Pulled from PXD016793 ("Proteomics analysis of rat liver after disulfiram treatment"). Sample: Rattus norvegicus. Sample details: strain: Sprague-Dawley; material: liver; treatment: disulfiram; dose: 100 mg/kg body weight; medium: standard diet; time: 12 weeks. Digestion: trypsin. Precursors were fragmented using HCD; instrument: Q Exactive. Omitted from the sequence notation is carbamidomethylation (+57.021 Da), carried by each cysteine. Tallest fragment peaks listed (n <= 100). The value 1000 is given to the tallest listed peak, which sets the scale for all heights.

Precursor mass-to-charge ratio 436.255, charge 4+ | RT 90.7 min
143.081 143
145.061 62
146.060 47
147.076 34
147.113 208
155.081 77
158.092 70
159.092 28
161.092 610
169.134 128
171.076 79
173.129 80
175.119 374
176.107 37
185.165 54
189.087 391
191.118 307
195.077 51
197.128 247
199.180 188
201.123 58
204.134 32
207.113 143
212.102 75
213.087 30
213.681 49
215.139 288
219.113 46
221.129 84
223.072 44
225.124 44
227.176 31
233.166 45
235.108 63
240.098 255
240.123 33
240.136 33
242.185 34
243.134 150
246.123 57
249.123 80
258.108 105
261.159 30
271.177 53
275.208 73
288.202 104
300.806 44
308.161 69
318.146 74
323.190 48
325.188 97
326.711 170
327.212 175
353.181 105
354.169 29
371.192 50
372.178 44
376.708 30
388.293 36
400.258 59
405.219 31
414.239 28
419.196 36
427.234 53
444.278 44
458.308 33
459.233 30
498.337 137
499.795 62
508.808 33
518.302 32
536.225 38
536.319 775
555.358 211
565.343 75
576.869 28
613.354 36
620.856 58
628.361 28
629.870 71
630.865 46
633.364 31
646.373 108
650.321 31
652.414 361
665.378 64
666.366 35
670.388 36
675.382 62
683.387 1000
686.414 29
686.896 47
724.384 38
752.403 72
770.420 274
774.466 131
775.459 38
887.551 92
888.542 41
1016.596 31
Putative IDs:
1) EQIIELELKEEIKK 0.99
Modified residues: none | Chemical formula: C78H136N18O26 | Bonds covered: 11 of 13 | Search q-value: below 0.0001 | Neutral mass: 1740.991 Da | Residues the ladder does not order: E1-Q2
Matched peaks: 147.113 is y_1, 240.098 is b_2-H2O, 258.108 is b_2, 275.208 is y_2, 353.181 is b_3-H2O, 354.169 is b_3-NH3, 371.192 is b_3, 388.293 is y_3, 444.278 is y_7++, 499.795 is y_8-H2O++, 508.808 is y_8++, 565.343 is y_9++, 620.856 is y_10-H2O++, 628.361 is y_5-H2O, 629.870 is y_10++, 646.373 is y_5, 686.414 is y_11++, 774.466 is y_6, 887.551 is y_7, 1016.596 is y_8